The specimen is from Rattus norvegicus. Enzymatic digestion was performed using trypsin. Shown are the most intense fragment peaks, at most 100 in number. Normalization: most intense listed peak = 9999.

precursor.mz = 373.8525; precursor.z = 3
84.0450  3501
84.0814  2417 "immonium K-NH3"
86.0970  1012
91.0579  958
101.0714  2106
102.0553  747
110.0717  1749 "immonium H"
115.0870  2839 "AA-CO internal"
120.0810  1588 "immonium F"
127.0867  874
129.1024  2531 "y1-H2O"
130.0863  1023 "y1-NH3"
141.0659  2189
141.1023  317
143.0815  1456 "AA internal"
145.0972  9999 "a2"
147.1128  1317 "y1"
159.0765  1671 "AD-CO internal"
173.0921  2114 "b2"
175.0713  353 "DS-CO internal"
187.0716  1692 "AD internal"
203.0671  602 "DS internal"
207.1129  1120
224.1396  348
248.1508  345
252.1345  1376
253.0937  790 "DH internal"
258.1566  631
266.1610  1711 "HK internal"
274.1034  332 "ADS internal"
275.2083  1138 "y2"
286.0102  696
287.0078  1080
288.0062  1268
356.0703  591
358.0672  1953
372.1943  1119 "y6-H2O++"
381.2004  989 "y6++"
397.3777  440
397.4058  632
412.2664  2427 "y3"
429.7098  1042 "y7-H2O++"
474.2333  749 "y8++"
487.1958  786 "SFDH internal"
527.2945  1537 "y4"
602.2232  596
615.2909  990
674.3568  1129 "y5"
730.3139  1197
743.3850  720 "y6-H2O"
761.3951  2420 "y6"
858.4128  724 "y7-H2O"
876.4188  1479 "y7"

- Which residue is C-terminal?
  That is lysine (K).

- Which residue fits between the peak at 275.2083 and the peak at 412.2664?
  Here the gap is 137.0581, a match for histidine (H) with its residue mass of 137.0589.

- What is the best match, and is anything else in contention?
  {"TAADSFDHKK": "99%"}

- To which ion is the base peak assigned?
  The ion a2 accounts for m/z 145.0972: the first 2 residues (TA), charge 1+, minus CO.

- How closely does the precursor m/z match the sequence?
  From the calculated m/z, 373.8525, an error of 0.0 ppm follows.

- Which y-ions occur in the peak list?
  y1, y2, y3, y4, y5, y6, y7 and y8.